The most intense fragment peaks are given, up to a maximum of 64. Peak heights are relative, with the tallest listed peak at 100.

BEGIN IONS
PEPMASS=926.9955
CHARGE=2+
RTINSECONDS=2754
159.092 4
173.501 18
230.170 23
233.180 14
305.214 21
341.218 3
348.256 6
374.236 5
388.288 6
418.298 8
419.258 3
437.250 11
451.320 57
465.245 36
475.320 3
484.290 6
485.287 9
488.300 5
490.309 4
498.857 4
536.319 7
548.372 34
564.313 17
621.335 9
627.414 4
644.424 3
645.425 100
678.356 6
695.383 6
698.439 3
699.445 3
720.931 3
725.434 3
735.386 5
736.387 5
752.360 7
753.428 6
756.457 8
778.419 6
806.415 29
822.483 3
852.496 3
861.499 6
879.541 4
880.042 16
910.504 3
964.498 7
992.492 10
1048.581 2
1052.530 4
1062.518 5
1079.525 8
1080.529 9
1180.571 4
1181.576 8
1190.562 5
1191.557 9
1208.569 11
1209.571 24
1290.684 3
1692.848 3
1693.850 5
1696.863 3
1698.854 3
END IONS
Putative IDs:
#1 [TMTpro]-C[Carbamidomethyl]VGGQWSEPPK[TMTpro]: 99%
Mods: a TMTpro tag on the N-terminus, carbamidomethylation on C1 and a TMTpro tag on K11
Theoretical neutral mass: 1851.9798 Da
Precursor error: -1.8 ppm
Intensity explained: 61%
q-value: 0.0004
Residues whose order the peaks leave open: none
Peak identities: y1+ = 451.320; y2+ = 548.372; y3+ = 645.425; y5+ = 861.499; b1+ = 465.245; b2+ = 564.313; b3+ = 621.335; b4+ = 678.356; b5+ = 806.415; b6+ = 992.492; b7+ = 1079.525; b8+ = 1208.569; y3-H2O+ = 627.414; y4-H2O+ = 756.457; b8-H2O+ = 1190.562; a1+ = 437.250; a2+ = 536.319; a5+ = 778.419; a6+ = 964.498; a8+ = 1180.571; imm W = 159.092; tag ion = 305.214; b7+ iso1 = 1080.529

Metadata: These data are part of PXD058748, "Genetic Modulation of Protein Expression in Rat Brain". The sample is from Rattus norvegicus. Protease used: trypsin. The fragmentation method was HCD, and the measurements were made on Orbitrap Fusion.